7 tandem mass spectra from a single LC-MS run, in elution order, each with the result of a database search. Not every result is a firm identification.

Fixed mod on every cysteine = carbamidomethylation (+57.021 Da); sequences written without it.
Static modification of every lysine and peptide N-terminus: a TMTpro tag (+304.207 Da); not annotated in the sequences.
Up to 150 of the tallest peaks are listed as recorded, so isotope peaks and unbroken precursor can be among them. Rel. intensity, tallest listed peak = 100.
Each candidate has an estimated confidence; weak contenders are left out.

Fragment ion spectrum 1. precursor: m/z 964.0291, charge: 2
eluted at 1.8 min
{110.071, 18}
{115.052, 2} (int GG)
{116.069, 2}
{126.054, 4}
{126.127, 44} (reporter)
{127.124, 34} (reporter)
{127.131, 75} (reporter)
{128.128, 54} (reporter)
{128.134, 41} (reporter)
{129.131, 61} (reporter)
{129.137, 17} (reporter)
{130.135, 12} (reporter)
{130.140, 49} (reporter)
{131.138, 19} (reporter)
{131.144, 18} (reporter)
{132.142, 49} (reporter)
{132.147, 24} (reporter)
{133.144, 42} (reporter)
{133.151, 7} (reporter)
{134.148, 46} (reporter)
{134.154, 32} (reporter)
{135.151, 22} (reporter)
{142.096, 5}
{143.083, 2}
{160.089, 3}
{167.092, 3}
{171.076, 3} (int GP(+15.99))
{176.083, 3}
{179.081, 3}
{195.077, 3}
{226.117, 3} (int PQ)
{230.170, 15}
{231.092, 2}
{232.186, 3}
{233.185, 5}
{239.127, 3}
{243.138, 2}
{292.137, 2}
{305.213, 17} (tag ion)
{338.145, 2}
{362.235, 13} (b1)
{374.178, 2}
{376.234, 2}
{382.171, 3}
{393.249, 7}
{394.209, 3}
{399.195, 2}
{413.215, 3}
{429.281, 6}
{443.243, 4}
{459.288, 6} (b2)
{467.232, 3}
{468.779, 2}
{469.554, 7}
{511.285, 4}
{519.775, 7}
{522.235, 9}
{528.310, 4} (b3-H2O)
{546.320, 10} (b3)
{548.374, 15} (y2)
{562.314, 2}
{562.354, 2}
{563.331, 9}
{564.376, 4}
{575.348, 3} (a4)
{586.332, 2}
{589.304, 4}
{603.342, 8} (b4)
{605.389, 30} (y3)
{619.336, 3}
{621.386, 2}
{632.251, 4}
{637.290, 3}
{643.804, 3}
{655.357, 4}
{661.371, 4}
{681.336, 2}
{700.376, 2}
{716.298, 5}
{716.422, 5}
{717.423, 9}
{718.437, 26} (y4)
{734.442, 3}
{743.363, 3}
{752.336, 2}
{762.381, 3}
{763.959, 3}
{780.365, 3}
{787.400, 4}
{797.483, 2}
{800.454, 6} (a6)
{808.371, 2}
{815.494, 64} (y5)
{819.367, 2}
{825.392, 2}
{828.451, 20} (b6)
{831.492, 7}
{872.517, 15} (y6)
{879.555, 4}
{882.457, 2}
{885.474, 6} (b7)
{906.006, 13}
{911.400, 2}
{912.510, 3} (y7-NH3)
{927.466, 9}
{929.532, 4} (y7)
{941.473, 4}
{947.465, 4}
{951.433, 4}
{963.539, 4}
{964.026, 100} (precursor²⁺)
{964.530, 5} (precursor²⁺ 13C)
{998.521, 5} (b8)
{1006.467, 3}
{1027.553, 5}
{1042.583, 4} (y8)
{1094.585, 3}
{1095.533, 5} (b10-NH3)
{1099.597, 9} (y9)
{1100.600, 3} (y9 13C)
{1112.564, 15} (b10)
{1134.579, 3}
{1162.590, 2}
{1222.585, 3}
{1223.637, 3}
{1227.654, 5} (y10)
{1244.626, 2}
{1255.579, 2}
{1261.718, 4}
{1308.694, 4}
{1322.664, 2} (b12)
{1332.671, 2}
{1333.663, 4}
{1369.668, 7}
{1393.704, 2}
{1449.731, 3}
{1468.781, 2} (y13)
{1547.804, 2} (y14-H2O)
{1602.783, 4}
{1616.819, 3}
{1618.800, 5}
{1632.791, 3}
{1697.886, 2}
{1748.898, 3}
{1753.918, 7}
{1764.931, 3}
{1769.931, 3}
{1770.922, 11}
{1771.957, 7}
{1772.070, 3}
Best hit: GPSGPQGP(+15.99)GGPP(+15.99)GPK (75%)

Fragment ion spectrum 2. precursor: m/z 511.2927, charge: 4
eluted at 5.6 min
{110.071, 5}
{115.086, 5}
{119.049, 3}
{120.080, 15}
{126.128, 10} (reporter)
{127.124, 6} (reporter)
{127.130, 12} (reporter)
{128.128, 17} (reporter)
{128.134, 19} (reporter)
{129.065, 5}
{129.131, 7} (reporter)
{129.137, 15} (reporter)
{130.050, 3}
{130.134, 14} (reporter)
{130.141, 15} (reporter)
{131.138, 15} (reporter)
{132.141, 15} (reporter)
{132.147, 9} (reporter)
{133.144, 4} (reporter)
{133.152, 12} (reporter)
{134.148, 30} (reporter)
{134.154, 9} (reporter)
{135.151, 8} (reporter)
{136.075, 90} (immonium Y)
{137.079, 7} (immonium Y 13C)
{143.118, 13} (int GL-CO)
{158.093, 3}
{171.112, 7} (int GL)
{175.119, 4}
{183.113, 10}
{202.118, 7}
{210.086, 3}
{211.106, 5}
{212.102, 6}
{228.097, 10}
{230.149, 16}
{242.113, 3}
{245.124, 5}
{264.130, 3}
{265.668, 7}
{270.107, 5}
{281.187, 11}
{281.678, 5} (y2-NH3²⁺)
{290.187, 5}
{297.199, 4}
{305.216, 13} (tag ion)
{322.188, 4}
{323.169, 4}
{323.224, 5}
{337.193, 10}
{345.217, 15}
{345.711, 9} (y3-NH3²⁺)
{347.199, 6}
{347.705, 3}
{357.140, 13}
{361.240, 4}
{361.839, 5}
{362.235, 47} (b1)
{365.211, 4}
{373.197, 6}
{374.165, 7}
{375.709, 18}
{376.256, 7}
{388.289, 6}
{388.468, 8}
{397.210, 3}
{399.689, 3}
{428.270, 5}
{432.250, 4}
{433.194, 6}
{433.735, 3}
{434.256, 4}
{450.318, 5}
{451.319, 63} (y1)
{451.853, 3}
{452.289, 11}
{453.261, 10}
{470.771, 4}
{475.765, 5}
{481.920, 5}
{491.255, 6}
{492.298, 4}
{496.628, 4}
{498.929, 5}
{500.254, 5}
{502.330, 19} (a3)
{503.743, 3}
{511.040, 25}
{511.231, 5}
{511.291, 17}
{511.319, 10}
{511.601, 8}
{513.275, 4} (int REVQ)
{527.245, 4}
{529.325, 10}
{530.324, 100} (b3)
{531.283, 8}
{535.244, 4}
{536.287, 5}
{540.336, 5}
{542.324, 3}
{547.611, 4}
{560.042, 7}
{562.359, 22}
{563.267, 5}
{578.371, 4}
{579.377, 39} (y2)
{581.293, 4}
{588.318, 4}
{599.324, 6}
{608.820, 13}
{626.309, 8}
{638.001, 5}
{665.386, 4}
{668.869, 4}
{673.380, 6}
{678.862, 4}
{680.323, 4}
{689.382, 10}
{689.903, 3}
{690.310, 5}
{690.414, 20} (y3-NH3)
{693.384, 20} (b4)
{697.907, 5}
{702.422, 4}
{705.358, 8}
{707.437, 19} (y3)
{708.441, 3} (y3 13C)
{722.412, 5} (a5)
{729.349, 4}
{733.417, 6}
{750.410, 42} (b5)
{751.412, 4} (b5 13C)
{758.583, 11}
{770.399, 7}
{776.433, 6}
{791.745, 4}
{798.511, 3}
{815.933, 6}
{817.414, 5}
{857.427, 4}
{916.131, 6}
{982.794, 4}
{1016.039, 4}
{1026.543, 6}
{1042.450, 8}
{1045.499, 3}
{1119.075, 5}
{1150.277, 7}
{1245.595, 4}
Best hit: GPAYGLSREVQQK via the M+1 peak (45%) or GPAYGLSREVQ(+0.98)QK (45%)
The 1 Da shift has two readings: isotope or deamidation.

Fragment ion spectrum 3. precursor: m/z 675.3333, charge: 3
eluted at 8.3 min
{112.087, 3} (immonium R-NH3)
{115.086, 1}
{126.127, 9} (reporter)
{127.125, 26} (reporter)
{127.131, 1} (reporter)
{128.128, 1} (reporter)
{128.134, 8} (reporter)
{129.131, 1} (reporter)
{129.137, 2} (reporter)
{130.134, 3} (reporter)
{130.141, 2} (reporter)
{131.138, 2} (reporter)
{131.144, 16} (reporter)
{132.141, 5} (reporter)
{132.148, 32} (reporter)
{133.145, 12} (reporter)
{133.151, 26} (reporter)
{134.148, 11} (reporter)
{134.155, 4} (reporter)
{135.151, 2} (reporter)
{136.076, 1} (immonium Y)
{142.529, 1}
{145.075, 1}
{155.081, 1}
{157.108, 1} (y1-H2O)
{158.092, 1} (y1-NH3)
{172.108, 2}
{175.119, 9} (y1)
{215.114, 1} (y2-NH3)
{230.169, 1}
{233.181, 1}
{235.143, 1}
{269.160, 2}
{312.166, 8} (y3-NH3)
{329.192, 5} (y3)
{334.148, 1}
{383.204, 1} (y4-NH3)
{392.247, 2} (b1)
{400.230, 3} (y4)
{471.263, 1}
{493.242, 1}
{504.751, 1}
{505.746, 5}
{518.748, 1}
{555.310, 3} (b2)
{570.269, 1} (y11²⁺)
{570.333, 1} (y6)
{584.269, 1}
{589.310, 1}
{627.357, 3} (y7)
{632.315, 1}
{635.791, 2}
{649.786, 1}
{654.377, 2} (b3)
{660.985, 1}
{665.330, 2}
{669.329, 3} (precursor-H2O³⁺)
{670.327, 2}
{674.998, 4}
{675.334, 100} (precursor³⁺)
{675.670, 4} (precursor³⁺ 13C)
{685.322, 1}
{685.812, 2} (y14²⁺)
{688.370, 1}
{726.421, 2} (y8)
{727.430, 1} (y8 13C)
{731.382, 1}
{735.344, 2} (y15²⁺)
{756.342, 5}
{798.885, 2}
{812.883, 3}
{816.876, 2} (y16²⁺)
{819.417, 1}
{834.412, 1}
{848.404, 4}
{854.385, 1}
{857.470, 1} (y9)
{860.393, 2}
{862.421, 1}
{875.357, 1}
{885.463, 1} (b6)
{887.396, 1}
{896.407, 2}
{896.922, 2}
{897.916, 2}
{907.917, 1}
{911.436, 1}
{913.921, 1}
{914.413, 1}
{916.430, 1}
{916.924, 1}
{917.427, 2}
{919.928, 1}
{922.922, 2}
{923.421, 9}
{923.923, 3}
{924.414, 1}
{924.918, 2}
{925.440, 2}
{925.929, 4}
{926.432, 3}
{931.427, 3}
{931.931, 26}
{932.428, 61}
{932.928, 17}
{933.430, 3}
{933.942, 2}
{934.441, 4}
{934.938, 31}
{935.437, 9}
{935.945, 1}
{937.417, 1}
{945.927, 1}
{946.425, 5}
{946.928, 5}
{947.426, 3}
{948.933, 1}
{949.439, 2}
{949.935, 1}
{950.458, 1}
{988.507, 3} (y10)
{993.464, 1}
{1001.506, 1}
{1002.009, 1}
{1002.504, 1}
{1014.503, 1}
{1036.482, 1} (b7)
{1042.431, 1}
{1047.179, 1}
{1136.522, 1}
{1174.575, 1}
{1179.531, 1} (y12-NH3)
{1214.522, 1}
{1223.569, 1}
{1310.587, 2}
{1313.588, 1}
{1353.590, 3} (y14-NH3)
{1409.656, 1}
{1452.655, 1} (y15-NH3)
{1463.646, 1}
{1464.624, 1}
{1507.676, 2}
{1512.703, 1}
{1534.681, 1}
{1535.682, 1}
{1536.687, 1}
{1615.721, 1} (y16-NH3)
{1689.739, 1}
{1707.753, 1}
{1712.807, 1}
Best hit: SYVSSGEMMVGGLAPGR + a sodium ion in place of a proton (+21.982 Da) (site open) (90%)

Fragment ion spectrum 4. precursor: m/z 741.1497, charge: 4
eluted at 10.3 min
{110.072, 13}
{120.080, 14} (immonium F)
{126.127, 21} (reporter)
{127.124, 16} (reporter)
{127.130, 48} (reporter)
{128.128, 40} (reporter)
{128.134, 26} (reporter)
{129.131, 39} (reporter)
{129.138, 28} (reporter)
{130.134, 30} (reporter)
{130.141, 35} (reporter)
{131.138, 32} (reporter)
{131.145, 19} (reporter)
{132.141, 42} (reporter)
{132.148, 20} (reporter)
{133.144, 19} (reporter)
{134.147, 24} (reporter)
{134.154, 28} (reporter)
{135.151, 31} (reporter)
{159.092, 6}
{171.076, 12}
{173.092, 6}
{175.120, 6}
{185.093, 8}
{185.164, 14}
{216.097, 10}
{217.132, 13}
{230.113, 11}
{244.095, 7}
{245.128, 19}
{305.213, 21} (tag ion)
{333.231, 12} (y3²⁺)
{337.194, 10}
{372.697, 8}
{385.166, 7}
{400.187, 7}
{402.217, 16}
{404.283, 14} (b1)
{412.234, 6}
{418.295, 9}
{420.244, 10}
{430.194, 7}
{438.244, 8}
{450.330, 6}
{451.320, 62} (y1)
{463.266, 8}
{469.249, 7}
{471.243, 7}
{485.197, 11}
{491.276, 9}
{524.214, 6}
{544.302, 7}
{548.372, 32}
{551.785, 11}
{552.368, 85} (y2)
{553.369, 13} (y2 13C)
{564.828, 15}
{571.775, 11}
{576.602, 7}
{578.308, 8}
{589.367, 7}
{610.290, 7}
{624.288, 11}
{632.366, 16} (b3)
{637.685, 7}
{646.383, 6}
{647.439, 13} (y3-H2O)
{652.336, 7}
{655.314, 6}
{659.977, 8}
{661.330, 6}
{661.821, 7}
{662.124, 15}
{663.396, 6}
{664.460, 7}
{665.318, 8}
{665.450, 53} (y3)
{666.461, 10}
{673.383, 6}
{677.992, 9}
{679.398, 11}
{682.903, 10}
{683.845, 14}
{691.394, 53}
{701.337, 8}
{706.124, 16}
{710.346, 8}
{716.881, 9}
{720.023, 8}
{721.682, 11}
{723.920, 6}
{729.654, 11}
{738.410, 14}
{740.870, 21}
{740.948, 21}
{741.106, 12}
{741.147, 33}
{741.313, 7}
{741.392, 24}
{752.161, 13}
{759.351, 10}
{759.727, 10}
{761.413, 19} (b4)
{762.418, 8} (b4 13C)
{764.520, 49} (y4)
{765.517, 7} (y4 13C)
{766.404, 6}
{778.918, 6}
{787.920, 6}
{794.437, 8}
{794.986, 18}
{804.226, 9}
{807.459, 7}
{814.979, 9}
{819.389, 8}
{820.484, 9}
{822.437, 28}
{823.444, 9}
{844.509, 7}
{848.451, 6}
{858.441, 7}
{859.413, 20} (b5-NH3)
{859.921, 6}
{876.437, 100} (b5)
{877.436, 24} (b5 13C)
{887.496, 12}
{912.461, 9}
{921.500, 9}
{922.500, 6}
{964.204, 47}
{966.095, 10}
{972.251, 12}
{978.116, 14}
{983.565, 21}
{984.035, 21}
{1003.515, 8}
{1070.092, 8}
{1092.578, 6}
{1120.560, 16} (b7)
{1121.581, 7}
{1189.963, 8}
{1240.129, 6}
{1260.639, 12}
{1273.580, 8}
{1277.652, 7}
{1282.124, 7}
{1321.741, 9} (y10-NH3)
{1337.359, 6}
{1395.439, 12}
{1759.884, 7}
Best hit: VNNEDPFRSATSSSVSN(+0.98)VVITK via the M+1 peak (90%)
Modified residues: deamidation on N17; Order taken from the database: P6-F7, R8-V18

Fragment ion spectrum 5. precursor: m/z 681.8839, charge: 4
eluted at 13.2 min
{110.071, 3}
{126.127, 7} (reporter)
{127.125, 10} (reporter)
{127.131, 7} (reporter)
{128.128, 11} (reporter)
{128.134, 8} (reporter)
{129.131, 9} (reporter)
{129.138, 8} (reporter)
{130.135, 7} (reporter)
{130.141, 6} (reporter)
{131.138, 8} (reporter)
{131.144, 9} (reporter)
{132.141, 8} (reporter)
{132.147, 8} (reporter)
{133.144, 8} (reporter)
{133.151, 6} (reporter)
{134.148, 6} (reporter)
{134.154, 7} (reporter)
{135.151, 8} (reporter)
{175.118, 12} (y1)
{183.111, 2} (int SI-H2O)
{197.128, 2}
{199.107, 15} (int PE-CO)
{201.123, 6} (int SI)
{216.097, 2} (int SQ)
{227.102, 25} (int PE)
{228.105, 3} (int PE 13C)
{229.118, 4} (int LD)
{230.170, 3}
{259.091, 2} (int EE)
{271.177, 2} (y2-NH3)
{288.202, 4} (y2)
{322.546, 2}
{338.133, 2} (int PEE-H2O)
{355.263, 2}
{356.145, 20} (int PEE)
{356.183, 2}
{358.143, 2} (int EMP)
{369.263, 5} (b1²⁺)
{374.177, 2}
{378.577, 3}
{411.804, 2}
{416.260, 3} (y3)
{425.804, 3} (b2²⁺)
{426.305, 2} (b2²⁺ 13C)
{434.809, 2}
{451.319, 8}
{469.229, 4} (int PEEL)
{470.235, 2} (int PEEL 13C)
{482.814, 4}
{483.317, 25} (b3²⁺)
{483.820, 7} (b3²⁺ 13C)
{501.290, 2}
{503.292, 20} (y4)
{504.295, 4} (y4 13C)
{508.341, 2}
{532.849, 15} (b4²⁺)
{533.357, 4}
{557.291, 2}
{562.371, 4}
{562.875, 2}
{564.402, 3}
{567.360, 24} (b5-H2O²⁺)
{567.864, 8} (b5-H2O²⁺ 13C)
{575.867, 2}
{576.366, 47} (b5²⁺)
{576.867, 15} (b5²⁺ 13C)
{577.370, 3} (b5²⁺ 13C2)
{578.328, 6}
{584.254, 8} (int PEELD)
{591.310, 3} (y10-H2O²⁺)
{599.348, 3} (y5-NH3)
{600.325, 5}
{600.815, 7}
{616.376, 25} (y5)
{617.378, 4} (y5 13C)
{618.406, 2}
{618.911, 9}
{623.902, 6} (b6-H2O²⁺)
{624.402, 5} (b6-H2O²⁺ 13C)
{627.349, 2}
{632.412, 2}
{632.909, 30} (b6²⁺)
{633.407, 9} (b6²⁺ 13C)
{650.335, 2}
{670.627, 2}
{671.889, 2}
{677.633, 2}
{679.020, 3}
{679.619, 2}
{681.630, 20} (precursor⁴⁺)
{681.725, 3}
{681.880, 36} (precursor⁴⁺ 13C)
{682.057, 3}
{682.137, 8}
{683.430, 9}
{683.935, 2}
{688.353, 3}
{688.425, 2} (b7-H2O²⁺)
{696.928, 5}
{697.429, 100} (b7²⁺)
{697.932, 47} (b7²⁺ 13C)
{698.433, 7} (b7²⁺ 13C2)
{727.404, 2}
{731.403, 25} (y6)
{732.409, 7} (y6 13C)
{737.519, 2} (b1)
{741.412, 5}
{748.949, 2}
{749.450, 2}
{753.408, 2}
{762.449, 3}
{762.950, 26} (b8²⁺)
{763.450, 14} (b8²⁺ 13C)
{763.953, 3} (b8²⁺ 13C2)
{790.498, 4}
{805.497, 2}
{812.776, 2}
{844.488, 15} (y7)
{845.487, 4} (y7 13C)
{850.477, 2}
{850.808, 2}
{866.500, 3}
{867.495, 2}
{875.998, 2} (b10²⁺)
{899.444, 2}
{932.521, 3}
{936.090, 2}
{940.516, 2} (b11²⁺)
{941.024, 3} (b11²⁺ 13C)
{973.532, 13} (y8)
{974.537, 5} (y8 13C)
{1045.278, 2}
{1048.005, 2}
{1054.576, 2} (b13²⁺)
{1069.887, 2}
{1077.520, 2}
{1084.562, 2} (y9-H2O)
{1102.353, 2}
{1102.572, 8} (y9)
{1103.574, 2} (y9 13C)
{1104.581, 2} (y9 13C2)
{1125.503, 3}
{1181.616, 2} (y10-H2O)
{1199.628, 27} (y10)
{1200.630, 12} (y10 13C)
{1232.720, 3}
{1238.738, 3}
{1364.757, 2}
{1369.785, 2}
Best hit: KLDVSIEMPEELDISQLR via the M+1 peak (99%)
Modified residues: only the fixed ones; Order taken from the database: none

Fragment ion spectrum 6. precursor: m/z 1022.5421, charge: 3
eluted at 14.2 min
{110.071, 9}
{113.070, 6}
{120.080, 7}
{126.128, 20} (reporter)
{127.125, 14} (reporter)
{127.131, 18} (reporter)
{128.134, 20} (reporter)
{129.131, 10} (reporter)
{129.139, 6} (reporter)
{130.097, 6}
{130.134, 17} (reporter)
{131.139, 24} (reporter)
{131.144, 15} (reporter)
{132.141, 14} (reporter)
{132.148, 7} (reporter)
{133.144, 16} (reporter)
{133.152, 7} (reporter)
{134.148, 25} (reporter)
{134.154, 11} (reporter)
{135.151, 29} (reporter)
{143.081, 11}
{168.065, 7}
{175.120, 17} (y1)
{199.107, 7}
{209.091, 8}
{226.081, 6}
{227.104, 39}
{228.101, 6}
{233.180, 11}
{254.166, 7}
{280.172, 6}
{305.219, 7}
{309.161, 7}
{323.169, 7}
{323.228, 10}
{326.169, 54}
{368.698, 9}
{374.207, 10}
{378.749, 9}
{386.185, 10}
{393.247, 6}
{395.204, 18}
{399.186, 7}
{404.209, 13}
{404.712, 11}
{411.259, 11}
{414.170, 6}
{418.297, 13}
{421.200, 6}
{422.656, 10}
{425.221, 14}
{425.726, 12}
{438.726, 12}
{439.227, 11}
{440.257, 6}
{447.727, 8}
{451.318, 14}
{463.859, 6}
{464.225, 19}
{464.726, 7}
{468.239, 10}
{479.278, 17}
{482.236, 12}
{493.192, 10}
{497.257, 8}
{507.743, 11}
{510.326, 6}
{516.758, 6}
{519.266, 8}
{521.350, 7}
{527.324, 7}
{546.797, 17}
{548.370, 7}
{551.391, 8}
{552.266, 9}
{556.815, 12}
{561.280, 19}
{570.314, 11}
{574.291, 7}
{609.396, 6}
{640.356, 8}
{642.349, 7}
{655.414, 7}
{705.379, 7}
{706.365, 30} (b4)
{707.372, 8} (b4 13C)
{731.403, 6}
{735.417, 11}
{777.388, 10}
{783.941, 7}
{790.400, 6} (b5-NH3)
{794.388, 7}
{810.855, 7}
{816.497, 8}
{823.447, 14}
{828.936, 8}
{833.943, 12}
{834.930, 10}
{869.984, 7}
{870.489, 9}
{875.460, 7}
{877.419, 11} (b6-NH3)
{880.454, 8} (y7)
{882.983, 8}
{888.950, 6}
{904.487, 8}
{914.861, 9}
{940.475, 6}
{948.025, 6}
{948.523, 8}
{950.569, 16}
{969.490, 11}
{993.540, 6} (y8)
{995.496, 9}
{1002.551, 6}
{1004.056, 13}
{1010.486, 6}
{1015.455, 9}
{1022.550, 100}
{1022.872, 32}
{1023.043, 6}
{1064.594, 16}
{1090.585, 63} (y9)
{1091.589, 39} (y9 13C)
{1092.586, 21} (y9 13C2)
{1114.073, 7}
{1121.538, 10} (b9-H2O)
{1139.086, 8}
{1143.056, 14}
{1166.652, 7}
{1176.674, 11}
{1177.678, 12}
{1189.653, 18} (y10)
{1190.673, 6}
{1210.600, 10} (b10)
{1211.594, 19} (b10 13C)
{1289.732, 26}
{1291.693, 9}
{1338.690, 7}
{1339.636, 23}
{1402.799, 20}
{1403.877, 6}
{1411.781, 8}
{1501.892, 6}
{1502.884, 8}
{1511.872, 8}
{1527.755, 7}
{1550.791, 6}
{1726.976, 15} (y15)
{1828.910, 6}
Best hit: SQDATSSSAAQPEVIVVPLYLVNTDR via the M+1 peak (85%)
Modified residues: only the fixed ones; Order taken from the database: S1-A4, T5-A10, P12-V16, Y20-D25

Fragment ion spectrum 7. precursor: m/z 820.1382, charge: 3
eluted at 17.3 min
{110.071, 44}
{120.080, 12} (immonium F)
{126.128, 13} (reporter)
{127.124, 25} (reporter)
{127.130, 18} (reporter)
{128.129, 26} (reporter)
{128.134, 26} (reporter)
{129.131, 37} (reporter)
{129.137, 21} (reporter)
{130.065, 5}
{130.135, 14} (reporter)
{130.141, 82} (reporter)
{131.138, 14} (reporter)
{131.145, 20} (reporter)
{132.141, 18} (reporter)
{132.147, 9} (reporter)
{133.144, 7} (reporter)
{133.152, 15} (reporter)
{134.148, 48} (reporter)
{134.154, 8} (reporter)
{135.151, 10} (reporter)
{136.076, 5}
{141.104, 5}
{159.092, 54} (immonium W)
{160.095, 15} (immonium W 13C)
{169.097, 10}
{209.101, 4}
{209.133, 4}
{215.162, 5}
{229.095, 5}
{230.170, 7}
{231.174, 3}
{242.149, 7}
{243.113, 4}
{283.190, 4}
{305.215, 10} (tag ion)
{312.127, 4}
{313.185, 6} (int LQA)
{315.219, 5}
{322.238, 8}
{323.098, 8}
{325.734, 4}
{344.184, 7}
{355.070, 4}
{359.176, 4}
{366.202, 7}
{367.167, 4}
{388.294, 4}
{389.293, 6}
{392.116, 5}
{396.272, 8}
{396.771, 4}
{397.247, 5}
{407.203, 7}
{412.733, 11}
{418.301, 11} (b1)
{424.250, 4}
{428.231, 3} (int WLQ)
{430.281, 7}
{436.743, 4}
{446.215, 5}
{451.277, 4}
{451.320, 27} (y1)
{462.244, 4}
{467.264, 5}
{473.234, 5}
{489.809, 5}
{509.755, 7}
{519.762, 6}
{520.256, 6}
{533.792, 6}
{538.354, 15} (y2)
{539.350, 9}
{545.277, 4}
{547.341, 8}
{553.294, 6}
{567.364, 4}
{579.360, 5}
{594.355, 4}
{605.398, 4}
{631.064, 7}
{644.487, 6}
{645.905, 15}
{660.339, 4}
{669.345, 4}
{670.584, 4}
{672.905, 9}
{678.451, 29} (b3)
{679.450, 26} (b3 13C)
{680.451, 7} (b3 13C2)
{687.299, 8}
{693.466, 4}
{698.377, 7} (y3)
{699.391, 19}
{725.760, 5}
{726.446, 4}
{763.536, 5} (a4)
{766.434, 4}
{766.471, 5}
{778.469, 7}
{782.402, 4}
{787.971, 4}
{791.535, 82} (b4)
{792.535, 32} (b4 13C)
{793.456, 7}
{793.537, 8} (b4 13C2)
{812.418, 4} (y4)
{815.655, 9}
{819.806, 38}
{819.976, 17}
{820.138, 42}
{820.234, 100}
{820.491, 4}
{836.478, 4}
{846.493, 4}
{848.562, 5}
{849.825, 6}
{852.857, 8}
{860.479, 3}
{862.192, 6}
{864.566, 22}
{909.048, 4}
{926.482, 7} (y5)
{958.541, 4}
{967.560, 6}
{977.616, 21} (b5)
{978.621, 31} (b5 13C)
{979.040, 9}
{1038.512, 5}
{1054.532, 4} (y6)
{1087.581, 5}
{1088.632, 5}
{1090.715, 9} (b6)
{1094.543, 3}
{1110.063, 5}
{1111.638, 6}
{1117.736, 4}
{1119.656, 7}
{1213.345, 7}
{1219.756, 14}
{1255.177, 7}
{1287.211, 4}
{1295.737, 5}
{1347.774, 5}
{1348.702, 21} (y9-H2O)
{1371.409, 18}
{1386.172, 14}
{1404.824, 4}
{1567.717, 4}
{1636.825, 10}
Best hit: LFLLWLQALQNNCSK via the M+2 peak (98%)
Modified residues: only the fixed ones; Order taken from the database: F2-L3, Q7-L9

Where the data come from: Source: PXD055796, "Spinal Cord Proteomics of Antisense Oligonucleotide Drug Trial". The sample was sourced from Homo sapiens. Enzymatic digestion was performed using trypsin. Measured on Orbitrap Astral (HCD).